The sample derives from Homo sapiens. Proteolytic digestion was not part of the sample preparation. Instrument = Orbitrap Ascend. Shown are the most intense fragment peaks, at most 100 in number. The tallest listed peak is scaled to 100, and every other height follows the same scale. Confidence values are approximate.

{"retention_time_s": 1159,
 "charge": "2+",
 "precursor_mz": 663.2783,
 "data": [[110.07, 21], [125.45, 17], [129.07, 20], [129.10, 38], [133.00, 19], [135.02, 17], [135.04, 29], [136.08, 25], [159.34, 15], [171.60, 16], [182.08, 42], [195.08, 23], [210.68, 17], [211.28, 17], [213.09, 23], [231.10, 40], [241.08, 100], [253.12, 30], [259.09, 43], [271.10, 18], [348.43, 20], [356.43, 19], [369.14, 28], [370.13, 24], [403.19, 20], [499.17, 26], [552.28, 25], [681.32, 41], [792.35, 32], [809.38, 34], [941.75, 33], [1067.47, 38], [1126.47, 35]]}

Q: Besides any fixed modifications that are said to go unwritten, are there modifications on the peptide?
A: Nope.

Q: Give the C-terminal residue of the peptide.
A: Tyrosine (Y)

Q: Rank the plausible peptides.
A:
  EEEEQENGKAY: 99%

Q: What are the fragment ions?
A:
136.08 → immonium Y
182.08 → y1
231.10 → a2
241.08 → b2-H2O
253.12 → y2
259.09 → b2
370.13 → b3-H2O
499.17 → b4-H2O
552.28 → y5
681.32 → y6
792.35 → y7-NH3
809.38 → y7
1067.47 → y9
1126.47 → b10-H2O

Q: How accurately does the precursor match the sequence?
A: Error in ppm: +0.1 (calculated m/z 663.2782).

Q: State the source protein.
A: DNA mismatch repair protein Msh6 (MSH6, P52701), residues 1118 to 1128.

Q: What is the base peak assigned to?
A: m/z 241.08 = b2-H2O; the first 2 residues (EE), charge 1+ after loss of water.